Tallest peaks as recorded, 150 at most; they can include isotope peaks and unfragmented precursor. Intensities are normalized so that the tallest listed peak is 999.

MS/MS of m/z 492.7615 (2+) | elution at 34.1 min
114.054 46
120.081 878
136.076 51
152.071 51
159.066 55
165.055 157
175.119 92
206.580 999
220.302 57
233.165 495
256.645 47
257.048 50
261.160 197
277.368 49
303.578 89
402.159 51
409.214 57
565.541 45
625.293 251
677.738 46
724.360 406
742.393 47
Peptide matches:
* FLVSEFSR | 99%
Cleavages seen: 4 of 7
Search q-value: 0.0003
Organism: Pyrococcus furiosus
Neutral mass: 983.508 Da
Fragment annotation:
mz,ion
120.081,immonium F
175.119,y1
233.165,a2
261.160,b2
409.214,y3
625.293,y5
724.360,y6

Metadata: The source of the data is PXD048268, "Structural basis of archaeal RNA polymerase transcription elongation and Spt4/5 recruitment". The sample was taken from Pyrococcus furiosus. The sample: strain: HisOnly; material: His-tag affinity eluate from cell lysate; genotype: plasmid expressing 6xHis-tag only; treatment: pulldown bait: His-tag only (control); time: 12 hours growth; medium: half-strength SME with yeast extract, peptone, pyruvate; setting: 95 °C, anaerobic. Enzymatic digestion was performed using trypsin. Spectrometer: Q Exactive HF.